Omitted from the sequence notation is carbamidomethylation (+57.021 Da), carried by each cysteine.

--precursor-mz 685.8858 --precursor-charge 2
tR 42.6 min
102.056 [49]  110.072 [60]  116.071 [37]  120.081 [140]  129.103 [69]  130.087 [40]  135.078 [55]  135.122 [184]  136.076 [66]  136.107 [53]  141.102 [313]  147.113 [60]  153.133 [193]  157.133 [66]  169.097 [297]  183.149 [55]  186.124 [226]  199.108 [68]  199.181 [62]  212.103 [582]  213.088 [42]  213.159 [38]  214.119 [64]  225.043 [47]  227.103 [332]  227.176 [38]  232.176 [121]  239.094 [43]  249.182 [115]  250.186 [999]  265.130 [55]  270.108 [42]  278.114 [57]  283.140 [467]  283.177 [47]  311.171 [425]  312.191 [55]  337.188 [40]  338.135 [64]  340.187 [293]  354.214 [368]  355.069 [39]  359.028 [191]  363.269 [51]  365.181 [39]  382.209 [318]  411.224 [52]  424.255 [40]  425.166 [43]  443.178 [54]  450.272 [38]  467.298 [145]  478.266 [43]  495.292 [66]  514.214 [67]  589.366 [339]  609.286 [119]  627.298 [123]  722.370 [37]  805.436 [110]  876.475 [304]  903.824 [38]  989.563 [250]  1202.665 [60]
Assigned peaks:
153.133 → y1+
250.186 → y2+
363.269 → y3+
589.366 → y5+
805.436 → y7+
876.475 → y8+
989.563 → y9+
1202.665 → y11+
169.097 → b2+
283.140 → b3+
382.209 → b4+
495.292 → b5+
135.122 → y1-H2O+
136.107 → y1-NH3+
232.176 → y2-H2O+
265.130 → b3-H2O+
365.181 → b4-NH3+
478.266 → b5-NH3+
141.102 → a2+
354.214 → a4+
467.298 → a5+
186.124 → int. NV-CO
199.108 → int. EP-CO
212.103 → int. PN
213.159 → int. VL
214.119 → int. NV
227.103 → int. EP
311.171 → int. PNV
340.187 → int. PEI
424.255 → int. PNVL
443.178 → int. SEPE
102.056 → imm(E)
Candidate: APNVLASEPEIPK(+6)
Reliability: 99%
Chemical formula: C55[13C]6H101N15O20
Calculated monoisotopic mass: 1369.7549 Da
Precursor error: +1.6 ppm
Backbone bonds with an ion: 9 of 12
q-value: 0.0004
From protein: Adenylate kinase 2, mitochondrial (Ak2, Q9WTP6)
Taxon: Mus musculus
Residues the ladder does not order: A1-P2, S7-E8, P9-E10

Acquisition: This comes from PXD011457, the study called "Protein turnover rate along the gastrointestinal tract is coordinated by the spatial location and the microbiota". The sample was taken from Mus musculus. The sample: treatment: germ-free. Cleavage enzyme: trypsin. Ion dissociation was performed by HCD.